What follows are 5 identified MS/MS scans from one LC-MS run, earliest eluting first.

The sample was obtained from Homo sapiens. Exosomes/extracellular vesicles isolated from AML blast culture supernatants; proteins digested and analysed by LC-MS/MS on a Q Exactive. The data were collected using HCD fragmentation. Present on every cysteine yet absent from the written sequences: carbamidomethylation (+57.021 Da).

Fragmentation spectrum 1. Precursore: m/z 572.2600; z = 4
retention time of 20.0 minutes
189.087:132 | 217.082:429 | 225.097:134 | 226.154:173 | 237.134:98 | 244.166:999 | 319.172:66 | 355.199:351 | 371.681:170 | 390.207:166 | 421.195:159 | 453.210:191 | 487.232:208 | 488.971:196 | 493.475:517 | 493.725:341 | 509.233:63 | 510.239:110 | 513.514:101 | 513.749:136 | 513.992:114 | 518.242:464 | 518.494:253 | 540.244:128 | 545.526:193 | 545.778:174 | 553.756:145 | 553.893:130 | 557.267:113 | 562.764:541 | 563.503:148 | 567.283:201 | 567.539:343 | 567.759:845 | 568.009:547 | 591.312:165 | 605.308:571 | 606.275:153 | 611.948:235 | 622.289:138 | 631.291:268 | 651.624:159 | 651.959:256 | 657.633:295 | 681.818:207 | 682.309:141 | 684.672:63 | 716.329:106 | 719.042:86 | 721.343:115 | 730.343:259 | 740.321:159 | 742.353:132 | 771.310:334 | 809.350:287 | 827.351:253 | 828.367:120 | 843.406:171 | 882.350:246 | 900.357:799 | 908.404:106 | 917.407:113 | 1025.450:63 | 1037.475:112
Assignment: SEVHSEASPTHSGHTHSQAGSR [almost certain]
Bonds covered: 15 of 21
Fragment matches:
* 319.172 = y3
* 390.207 = y4
* 605.308 = y6
* 742.353 = y7
* 371.681 = y7²⁺
* 843.406 = y8
* 1037.475 = y10
* 562.764 = y11²⁺
* 631.291 = y12²⁺
* 421.195 = y12³⁺
* 681.818 = y13²⁺
* 730.343 = y14²⁺
* 487.232 = y14³⁺
* 917.407 = y18²⁺
* 611.948 = y18³⁺
* 657.633 = y19³⁺
* 493.475 = y19⁴⁺
* 518.242 = y20⁴⁺
* 217.082 = b2
* 453.210 = b4
* 540.244 = b5
* 740.321 = b7
* 827.351 = b8
* 1025.450 = b10
* 510.239 = y10-H2O²⁺
* 553.756 = y11-H2O²⁺
* 622.289 = y12-H2O²⁺
* 721.343 = y14-H2O²⁺
* 908.404 = y18-H2O²⁺
* 809.350 = b8-H2O
* 189.087 = a2
* 567.759 = precursor-H2O⁴⁺
* 568.009 = precursor-NH3⁴⁺
* 225.097 = internal HS
* 237.134 = internal VH
* 493.725 = y19⁴⁺ 13C
* 518.494 = y20⁴⁺ 13C

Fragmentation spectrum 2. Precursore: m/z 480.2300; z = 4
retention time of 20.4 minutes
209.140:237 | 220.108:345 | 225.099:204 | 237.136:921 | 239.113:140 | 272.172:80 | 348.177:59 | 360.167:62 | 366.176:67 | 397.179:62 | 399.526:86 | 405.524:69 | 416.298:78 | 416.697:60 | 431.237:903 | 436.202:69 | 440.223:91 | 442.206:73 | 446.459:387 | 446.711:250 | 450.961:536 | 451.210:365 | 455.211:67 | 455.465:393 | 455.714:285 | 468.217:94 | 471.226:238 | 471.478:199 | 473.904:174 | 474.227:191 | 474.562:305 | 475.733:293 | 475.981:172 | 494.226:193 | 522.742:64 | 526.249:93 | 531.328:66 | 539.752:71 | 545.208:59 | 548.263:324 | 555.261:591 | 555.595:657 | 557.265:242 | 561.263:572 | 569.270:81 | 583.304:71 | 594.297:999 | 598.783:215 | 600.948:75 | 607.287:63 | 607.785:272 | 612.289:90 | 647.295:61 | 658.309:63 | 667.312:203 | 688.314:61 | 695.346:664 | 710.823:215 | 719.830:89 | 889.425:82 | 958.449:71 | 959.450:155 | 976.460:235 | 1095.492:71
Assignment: VHSGVSHTHSGHTYGQAR [almost certain]
Bonds covered: 11 of 17
Fragment matches:
* 431.237 = y4
* 594.297 = y5
* 695.346 = y6
* 348.177 = y6²⁺
* 889.425 = y8
* 976.460 = y9
* 557.265 = y10²⁺
* 607.785 = y11²⁺
* 405.524 = y11³⁺
* 451.210 = y12³⁺
* 719.830 = y13²⁺
* 561.263 = y16³⁺
* 455.465 = y17⁴⁺
* 237.136 = b2
* 612.289 = b12²⁺
* 442.206 = b13³⁺
* 958.449 = y9-H2O
* 1095.492 = y10-H2O
* 548.263 = y10-H2O²⁺
* 598.783 = y11-H2O²⁺
* 667.312 = y12-H2O²⁺
* 710.823 = y13-H2O²⁺
* 209.140 = a2
* 475.733 = precursor-H2O⁴⁺
* 475.981 = precursor-NH3⁴⁺
* 959.450 = precursor²⁺
* 225.099 = internal HS
* 239.113 = internal HT
* 455.714 = y17⁴⁺ 13C

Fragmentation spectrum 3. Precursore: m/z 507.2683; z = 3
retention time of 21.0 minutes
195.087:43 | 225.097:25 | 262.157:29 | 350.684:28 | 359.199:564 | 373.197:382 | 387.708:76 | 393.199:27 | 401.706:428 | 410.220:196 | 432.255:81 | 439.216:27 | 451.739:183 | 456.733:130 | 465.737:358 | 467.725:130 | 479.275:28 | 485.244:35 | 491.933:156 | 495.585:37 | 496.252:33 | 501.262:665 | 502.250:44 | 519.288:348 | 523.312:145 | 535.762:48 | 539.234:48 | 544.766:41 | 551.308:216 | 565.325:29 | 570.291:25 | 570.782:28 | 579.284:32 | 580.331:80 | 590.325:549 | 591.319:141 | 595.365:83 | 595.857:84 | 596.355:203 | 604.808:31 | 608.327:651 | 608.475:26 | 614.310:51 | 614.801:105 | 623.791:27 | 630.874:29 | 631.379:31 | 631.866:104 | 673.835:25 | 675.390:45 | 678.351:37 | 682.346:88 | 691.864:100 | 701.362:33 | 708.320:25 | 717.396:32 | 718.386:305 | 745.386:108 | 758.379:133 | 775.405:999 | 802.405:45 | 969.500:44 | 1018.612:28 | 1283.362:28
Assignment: RHSGIGHGQASSAVR [almost certain]
Bonds covered: 9 of 14
Fragment matches:
* 432.255 = y4
* 519.288 = y5
* 590.325 = y6
* 718.386 = y7
* 775.405 = y8
* 456.733 = y9²⁺
* 969.500 = y10
* 485.244 = y10²⁺
* 570.291 = y12²⁺
* 682.346 = y14²⁺
* 551.308 = b5
* 608.327 = b6
* 745.386 = b7
* 373.197 = b7²⁺
* 802.405 = b8
* 401.706 = b8²⁺
* 465.737 = b9²⁺
* 501.262 = b10²⁺
* 544.766 = b11²⁺
* 701.362 = y7-NH3
* 350.684 = y7-H2O²⁺
* 758.379 = y8-NH3
* 604.808 = y13-H2O²⁺
* 673.835 = y14-NH3²⁺
* 393.199 = b8-NH3²⁺
* 535.762 = b11-H2O²⁺
* 579.284 = b12-H2O²⁺
* 614.801 = b13-H2O²⁺
* 523.312 = a5
* 580.331 = a6
* 195.087 = internal GH
* 225.097 = internal HS

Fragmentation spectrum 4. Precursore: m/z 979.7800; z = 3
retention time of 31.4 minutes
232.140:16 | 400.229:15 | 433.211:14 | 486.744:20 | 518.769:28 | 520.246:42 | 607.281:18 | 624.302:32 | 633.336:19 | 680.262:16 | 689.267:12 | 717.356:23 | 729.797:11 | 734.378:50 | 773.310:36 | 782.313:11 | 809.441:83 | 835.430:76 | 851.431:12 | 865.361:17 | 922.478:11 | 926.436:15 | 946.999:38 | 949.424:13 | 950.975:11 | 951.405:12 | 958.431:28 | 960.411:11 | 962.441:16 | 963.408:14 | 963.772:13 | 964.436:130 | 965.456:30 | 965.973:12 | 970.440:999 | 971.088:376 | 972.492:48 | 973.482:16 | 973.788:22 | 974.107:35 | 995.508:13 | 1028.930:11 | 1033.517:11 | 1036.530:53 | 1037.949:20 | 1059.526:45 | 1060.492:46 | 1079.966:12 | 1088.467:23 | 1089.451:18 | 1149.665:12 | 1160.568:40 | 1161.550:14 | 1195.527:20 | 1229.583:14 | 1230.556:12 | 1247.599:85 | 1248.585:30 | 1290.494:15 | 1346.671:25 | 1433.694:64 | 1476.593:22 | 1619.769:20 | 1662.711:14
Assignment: ESRMSGECAPNVSVSVSTSHTTISGGGSR [highly likely]
Bonds covered: 12 of 28
Fragment matches:
* 433.211 = y5
* 520.246 = y6
* 633.336 = y7
* 734.378 = y8
* 835.430 = y9
* 972.492 = y10
* 486.744 = y10²⁺
* 1059.526 = y11
* 1160.568 = y12
* 1247.599 = y13
* 624.302 = y13²⁺
* 1346.671 = y14
* 1433.694 = y15
* 717.356 = y15²⁺
* 1619.769 = y17
* 1229.583 = y13-H2O
* 1230.556 = y13-NH3
* 851.431 = y18-NH3²⁺
* 973.788 = precursor-H2O³⁺
* 974.107 = precursor-NH3³⁺

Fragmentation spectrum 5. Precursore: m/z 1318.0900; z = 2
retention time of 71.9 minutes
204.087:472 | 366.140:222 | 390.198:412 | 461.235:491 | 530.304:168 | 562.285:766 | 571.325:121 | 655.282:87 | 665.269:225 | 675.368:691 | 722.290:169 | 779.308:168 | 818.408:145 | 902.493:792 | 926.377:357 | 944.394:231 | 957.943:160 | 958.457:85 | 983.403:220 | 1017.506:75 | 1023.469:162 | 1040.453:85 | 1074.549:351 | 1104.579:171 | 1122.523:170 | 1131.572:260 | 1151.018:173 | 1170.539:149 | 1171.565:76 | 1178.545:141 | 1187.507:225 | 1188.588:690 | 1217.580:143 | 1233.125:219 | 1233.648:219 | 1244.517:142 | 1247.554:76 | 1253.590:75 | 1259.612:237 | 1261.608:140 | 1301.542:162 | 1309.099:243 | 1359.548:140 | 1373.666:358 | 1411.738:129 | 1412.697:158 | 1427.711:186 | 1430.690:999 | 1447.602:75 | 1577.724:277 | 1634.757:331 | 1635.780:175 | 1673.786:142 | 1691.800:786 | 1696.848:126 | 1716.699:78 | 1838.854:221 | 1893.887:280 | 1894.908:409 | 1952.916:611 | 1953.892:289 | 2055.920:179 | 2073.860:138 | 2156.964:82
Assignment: GGGYGSGFGGFGGFGGGAGGGDGGILTANEK [almost certain]
Bonds covered: 20 of 30
Fragment matches:
* 390.198 = y3
* 461.235 = y4
* 562.285 = y5
* 675.368 = y6
* 902.493 = y9
* 1017.506 = y10
* 1074.549 = y11
* 1131.572 = y12
* 1188.588 = y13
* 1259.612 = y14
* 1373.666 = y16
* 1430.690 = y17
* 1577.724 = y18
* 1634.757 = y19
* 1691.800 = y20
* 1838.854 = y21
* 1952.916 = y23
* 2156.964 = y25
* 1122.523 = y26²⁺
* 1151.018 = y27²⁺
* 944.394 = b11
* 1447.602 = b18
* 1171.565 = y13-NH3
* 1412.697 = y17-H2O
* 1673.786 = y20-H2O
* 665.269 = b8-H2O
* 722.290 = b9-H2O
* 779.308 = b10-H2O
* 926.377 = b11-H2O
* 983.403 = b12-H2O
* 1187.507 = b14-H2O
* 1244.517 = b15-H2O
* 1301.542 = b16-H2O
* 2055.920 = b26-H2O
* 1309.099 = precursor-H2O²⁺